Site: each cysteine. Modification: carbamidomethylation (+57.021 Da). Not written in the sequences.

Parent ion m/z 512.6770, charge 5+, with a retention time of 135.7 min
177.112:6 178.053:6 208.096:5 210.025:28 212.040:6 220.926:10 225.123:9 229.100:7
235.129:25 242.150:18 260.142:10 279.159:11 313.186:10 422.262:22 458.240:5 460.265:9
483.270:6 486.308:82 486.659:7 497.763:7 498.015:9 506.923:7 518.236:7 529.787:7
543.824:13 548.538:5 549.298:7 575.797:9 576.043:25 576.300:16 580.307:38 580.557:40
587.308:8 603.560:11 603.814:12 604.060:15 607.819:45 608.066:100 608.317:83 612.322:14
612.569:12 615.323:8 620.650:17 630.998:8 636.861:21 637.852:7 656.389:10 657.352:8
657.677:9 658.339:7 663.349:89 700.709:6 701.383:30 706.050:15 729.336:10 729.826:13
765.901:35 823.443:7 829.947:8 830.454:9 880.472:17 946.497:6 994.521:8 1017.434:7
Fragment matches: {"y8++": 486.308, "y9++": 543.824, "y10++": 636.861, "y11++": 701.383, "y12++": 765.901, "y13++": 829.947, "y14++": 880.472, "y15+++": 630.998, "y16++": 994.521, "y16+++": 663.349, "y17+++": 706.050, "b2": 242.150, "b3": 313.186, "b2-NH3": 225.123, "internal KPMT": 458.240, "y13++ isotope": 830.454}
Potential peptides:
  IQAMKPMTKEEWDARQSIIRK: 0.99
Modified residues: none
Elemental formula: C111H187N33O32S2
Theoretical neutral mass: 2558.3461 Da
Error: +1.0 ppm
Share of listed intensity explained: 33%
Protein: ADP-ribosylation factor-like protein 6-interacting protein 4 (ARL6IP4, Q66PJ3)
Species: Homo sapiens
Measured neutral mass: 2558.349 Da

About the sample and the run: Organisms in this study: Homo sapiens and Mus musculus. Protease used: trypsin. The mass spectrometer used for acquisition was Q Exactive.